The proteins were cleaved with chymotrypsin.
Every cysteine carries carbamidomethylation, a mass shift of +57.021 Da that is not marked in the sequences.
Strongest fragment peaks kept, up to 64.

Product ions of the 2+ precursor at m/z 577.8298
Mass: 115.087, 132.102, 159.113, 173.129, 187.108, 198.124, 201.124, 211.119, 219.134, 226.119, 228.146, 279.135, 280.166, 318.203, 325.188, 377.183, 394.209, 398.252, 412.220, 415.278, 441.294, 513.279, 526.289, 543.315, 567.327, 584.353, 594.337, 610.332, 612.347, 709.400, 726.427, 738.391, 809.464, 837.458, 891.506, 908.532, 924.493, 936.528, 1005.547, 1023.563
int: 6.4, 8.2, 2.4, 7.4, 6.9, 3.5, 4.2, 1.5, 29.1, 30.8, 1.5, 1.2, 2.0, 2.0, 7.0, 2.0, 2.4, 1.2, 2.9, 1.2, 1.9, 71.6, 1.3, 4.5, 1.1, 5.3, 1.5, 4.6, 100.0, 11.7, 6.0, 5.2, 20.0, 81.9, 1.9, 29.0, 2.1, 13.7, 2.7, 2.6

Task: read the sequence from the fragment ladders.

With a charge of 2+, the precursor at m/z 577.8298 amounts to 1153.645 Da as a neutral molecule.

From the C-terminus, the y series, with water plus one proton (19.018) as its origin:
y1 132.102: +113.084 = L/I
y2 219.134: +87.032 = S
y3 318.203: +99.069 = V
y5 543.315: +225.112 = tentatively P + Q, order unknown
From the end of the y ladder to the whole peptide (MH+): 611.34 = an unread stretch

b series from the N-terminal end, starting value H+ (1.007):
b2 228.146: +227.139 = tentatively A + R, or L/I + N, or Q + V, order unknown
b4 398.252: +170.106 = tentatively A + V, or G + L/I, order unknown
b5 513.279: +115.027 = D
b6 612.347: +99.068 = V
b7 709.400: +97.053 = P
b8 837.458: +128.058 = Q
b9 936.528: +99.070 = V
b10 1023.563: +87.035 = S
The last b ion falls 113.08 short of MH+ minus water, which corresponds to L/I

From these steps alone: <227.139><170.106>DVPQVSL. Leu and Ile weigh the same, so both are written L.

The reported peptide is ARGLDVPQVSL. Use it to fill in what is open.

Gap 227.139 -> AR (227.138)
Gap 170.106 -> GL (170.106)
The peptide's calculated mass is 1153.646 Da.

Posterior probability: 99%
What each peak is: 132.10 (y1), 159.11 (internal VS-CO), 187.11 (internal VS), 198.12 (internal PQ-CO), 201.12 (y2-H2O), 211.12 (b2-NH3), 219.13 (y2), 226.12 (internal PQ), 228.15 (b2), 318.20 (y3), 325.19 (internal VPQ), 398.25 (b4), 412.22 (internal PQVS), 513.28 (b5), 526.29 (y5-NH3), 543.32 (y5), 584.35 (a6), 594.34 (b6-H2O), 612.35 (b6), 709.40 (b7), 809.46 (a8), 837.46 (b8), 908.53 (a9), 936.53 (b9), 1005.55 (b10-H2O), 1023.56 (b10)